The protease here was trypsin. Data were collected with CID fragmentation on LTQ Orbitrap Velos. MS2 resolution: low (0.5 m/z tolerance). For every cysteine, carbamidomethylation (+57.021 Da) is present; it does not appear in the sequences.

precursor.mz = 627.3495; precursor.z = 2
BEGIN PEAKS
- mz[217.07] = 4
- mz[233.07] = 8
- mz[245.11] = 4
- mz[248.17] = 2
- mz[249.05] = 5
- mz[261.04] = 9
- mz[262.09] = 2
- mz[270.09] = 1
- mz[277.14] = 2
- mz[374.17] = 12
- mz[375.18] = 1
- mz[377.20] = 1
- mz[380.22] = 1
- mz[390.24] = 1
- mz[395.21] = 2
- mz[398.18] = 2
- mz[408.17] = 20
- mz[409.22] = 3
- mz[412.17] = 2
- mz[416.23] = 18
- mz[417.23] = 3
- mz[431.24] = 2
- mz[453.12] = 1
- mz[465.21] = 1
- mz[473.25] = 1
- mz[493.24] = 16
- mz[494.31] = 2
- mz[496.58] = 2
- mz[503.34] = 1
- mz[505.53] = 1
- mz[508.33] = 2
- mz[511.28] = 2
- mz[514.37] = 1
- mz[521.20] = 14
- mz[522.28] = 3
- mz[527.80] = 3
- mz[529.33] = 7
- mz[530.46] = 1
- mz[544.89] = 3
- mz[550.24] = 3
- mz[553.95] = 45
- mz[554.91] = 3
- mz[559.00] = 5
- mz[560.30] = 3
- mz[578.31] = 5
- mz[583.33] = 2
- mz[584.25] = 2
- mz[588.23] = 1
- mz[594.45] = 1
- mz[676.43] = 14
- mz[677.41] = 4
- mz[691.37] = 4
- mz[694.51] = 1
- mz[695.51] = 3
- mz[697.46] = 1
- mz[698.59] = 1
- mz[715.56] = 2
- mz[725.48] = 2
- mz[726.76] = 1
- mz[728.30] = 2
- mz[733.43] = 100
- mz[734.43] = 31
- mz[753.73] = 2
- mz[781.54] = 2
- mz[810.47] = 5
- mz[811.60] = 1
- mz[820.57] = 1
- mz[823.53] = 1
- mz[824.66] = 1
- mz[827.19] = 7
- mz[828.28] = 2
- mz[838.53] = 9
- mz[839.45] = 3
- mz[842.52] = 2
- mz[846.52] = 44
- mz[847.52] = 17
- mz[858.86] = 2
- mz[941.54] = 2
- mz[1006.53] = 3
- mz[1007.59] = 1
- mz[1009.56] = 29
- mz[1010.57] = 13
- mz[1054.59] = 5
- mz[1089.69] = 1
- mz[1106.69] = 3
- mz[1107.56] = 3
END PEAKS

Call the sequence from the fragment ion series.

The precursor is at m/z 627.3495, its charge is 2+, and its neutral mass is 1252.684 Da.

y series, C-terminal residue first, counted from water plus a proton (19.018):
y2 248.17: +229.15 = maybe D + N, or K/Q + T; order not shown
y4 416.23: +168.06 = maybe A + P; order not shown
y5 529.33: +113.10 = L/I
y6 676.43: +147.10 = F
y7 733.43: +57.00 = G
y8 846.52: +113.09 = L/I
y9 1009.56: +163.04 = Y
y10 1106.69: +97.13 = P
The last y ion falls 147.00 short of MH+, which corresponds to F

b ladder (N-terminus first), start = proton (1.007):
b2 245.11: +244.10 = maybe D + E, or F + P, or L/I + M, or M(+15.99) + P; order not shown
b3 408.17: +163.06 = Y
b4 521.20: +113.03 = L/I
b5 578.31: +57.11 = G
b6 725.48: +147.17 = F
b7 838.53: +113.05 = L/I
b9 1006.53: +168.00 = maybe A + P; order not shown
b10 1107.56: +101.03 = T
Mass difference, last b ion to MH+ minus H2O: 128.12 = K/Q

The steps fix FPYLGFL<168.00>T(K/Q), where a mass stands for residues that they leave open. Any L could be I.

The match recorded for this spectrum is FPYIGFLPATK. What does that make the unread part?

- PA: calculated 168.090, observed 168.00
Total: 1252.686 Da calculated, 1252.684 Da from the precursor.

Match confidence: very strong, 99%
Peak labels:
- 733.43: y7+
- 553.95: y10++
- 846.52: y8+
- 734.43: y7+ iso1
- 1009.56: y9+
- 408.17: b3+
- 416.23: y4+
- 847.52: y8+ iso1
- 493.24: a4+
- 521.20: b4+
- 676.43: y6+
- 1010.57: y9+ iso1
- 838.53: b7+
- 529.33: y5+
- 578.31: b5+
- 810.47: a7+
- 217.07: a2+
- 245.11: b2+
- 677.41: y6+ iso1
- 1107.56: b10+
- 417.23: y4+ iso1
- 839.45: b7+ iso1
- 1106.69: y10+
- 560.30: b5-H2O+
- 522.28: b4+ iso1
- 409.22: b3+ iso1
- 1006.53: b9+
- 398.18: y4-H2O+
- 715.56: y7-H2O+
- 725.48: b6+
- 248.17: y2+
- 530.46: y5+ iso1
- 1007.59: b9+ iso1